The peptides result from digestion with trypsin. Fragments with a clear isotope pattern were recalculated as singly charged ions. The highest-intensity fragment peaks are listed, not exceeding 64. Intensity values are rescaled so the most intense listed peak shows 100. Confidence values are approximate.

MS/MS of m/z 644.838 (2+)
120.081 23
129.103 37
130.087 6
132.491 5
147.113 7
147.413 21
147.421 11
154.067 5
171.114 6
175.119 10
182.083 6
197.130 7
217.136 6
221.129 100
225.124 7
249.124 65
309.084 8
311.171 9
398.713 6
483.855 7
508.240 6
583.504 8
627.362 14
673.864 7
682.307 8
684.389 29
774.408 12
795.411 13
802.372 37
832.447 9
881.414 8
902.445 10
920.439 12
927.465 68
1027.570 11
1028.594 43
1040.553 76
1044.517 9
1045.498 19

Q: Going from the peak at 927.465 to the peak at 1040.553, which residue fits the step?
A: Observed 113.088, residue mass 113.084, matched to leucine or isoleucine (L/I).

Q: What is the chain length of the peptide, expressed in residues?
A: Number of residues: 11.

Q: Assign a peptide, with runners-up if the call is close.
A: TFLDQGPFHVK 0.99

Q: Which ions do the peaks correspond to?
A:
- 147.113: y1 +K
- 627.362: y5
- 684.389: y6 +G
- 927.465: y8 +DQ
- 1040.553: y9 +L
- 249.124: b2 +TF
- 129.103: y1-18
- 130.087: y1-17
- 795.411: y7-17
- 221.129: a2
- 120.081: imm F

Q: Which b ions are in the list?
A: b2.